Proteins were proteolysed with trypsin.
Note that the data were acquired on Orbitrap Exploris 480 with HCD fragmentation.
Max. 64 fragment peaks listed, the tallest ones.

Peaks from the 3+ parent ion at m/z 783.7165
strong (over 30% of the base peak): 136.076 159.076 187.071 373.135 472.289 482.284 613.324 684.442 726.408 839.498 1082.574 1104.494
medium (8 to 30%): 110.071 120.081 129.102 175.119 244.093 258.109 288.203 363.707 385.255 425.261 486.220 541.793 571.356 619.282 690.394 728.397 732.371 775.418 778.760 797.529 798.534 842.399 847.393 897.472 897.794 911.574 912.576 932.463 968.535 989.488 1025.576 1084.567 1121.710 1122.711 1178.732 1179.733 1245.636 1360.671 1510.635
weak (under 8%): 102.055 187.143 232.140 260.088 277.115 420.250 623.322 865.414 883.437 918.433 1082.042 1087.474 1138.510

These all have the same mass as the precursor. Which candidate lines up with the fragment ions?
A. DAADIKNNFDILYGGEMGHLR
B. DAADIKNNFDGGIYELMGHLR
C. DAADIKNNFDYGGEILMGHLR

C

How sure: 99%
What each peak is:
- 102.055: immonium E
- 110.071: immonium H
- 120.081: immonium F
- 136.076: immonium Y
- 159.076: a2
- 175.119: y1
- 187.071: b2
- 244.093: GGE internal
- 258.109: b3
- 288.203: y2
- 363.707: y6(2+)
- 373.135: b4
- 420.250: y7(2+)
- 425.261: y3
- 482.284: y4
- 486.220: b5
- 541.793: y10(2+)
- 613.324: y5
- 623.322: y11(2+)
- 726.408: y6
- 839.498: y7
- 842.399: b8
- 932.463: y16(2+)
- 968.535: y8
- 1082.042: y19(2+)
- 1082.574: y10
- 1087.474: b10-NH3
- 1104.494: b10
- 1245.636: y11
- 1360.671: y12
- 1510.635: b14
Looks chimeric with: SGDQGPLNIIVSPLR (2+, m/z 783.44): b3 260.088, y3 385.255, y4 472.289, y5 571.356, y6 684.442, y7 797.529, y10 1121.710, y11 1178.732